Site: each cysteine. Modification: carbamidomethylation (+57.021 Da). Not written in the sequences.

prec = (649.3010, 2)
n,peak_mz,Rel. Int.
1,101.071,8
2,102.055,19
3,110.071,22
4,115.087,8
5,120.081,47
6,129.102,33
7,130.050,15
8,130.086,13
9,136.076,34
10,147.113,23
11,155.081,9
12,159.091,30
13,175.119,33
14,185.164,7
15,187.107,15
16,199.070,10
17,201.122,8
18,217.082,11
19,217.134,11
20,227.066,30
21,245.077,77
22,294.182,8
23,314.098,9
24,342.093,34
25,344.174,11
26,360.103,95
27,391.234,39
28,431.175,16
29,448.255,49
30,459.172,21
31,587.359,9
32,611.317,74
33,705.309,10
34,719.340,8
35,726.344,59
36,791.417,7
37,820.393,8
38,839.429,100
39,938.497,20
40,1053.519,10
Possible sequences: {"(+27.99)-SEDVLDYGPFK": "75%", "S(+27.99)EDVLDYGPFK": "15%"}
The peaks do not settle the modification site.
Organism: Mus musculus
Neutral mass: 1296.587 Da
Annotation (best match): 839.429 y7, 360.103 b3, 245.077 b2, 611.317 y5, 726.344 y6, 448.255 y4, 120.081 imm(F), 391.234 y3, 342.093 b3-H2O, 136.076 imm(Y), 129.102 y1-H2O, 227.066 b2-H2O, 147.113 y1, 459.172 b4, 938.497 y8, 102.055 imm(E), 431.175 a4, 130.086 y1-NH3, 217.082 a2, 1053.519 y9, 155.081 GP internal, 294.182 y2

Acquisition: In terms of species, the sample is from Mus musculus. Experimental condition: genotype: wild type; material: spleen; extract: integral membrane fraction (carbonate-extracted); time: adult. Protease for the digest: trypsin.